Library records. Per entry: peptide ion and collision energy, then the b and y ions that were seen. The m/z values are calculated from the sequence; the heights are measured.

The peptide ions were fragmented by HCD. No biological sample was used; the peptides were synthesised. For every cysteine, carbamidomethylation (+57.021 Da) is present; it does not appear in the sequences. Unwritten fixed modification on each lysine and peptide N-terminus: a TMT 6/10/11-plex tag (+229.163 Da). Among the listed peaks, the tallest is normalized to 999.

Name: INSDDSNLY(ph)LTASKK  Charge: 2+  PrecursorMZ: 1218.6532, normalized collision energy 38
343.254 609 b1+
376.276 759 y1+
457.297 420 b2+
544.329 150 b3+
659.356 709 b4+
733.534 280 y2+
774.383 999 b5+
820.566 450 y3+
831.965 100 y10++
861.415 130 b6+
889.479 100 y11++
891.603 430 y4+
975.458 320 b7+
992.650 460 y5+
1088.542 240 b8+
1105.734 340 y6+
1331.572 140 b9+
1348.764 160 y7+
1461.848 100 y8+
1662.923 210 y10+
1777.950 90 y11+

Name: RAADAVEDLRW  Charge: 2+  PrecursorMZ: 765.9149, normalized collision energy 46
205.097 220 y1+
357.708 170 b5++
361.198 110 y2+
386.271 360 b1+
471.764 180 b7++
474.282 939 y3+
528.346 160 b3+
529.277 180 b8++
643.372 999 b4+
714.410 290 b5+
813.478 90 b6+
888.457 210 y7+
942.521 210 b7+
1057.548 400 b8+

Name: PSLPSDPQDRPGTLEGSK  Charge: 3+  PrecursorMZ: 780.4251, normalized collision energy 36
376.276 50 y1+
414.255 70 b2+
520.329 50 y3+
527.339 140 b3+
587.343 130 y9++
649.372 40 y4+
661.849 20 b10++
711.424 20 b5+
757.412 999 y12++
762.456 20 y5+
826.451 490 b6+
863.504 10 y6+
906.968 100 y15++
920.525 20 y7+
963.510 20 y16++
1007.026 20 y17++
1017.578 90 y8+
1166.589 40 b9+
1173.679 10 y9+
1513.817 20 y12+

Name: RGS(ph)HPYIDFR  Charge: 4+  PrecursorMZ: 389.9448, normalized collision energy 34
175.119 190 y1+
193.639 20 b1++
222.150 60 b2++
249.788 30 b4+++
305.649 20 b3++
322.187 999 y2+
374.179 30 b4++
386.271 30 b1+
405.711 20 y6++
422.705 10 b5++
437.214 180 y3+
443.293 20 b2+
504.237 30 b6++
550.298 170 y4+
713.362 160 y5+
810.414 10 y6+

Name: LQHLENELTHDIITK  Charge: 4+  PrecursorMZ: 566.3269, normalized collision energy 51
304.690 330 b3++
343.254 450 b1+
361.232 110 b4++
376.276 280 y1+
425.753 200 b5++
471.313 999 b2+
477.323 450 y2+
482.774 230 b6++
547.296 220 b7++
590.407 180 y3+
603.838 20 b8++
608.372 480 b3+
703.492 60 y4+
721.456 80 b4+
818.518 50 y5+
850.498 50 b5+
964.541 20 b6+
1093.584 20 b7+

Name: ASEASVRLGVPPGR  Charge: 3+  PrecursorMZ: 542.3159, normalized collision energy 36
175.119 589 y1+
213.627 110 y4++
232.140 30 y2+
291.672 20 y6++
301.207 100 b1+
329.193 80 y3+
388.239 60 b2+
426.246 679 y4+
465.764 290 b7++
475.798 50 y9++
517.282 290 b3+
519.314 40 y10++
522.306 60 b8++
525.314 80 y5+
550.817 240 b9++
554.833 500 y11++
582.336 410 y6+
588.319 210 b4+
600.351 999 b10++
619.354 50 y12++
648.877 80 b11++
662.870 170 y13++
675.351 330 b5+
695.420 380 y7+
725.914 450 b13++
774.419 120 b6+
1100.626 20 b9+
1199.695 20 b10+

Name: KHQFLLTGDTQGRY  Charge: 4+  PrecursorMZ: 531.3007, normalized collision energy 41
182.081 90 y1+
242.167 20 b2+++
284.853 220 b3+++
294.218 40 b1++
333.876 90 b4+++
338.182 20 y2+
362.747 460 b2++
395.204 230 y3+
426.776 999 b3++
442.948 10 b7+++
500.311 809 b4++
523.262 140 y4+
556.853 450 b5++
587.428 30 b1+
613.395 80 b6++
624.310 170 y5+
724.487 30 b2+
739.337 50 y6+
749.943 30 b9++
796.358 130 y7+
897.406 90 y8+
1010.490 20 y9+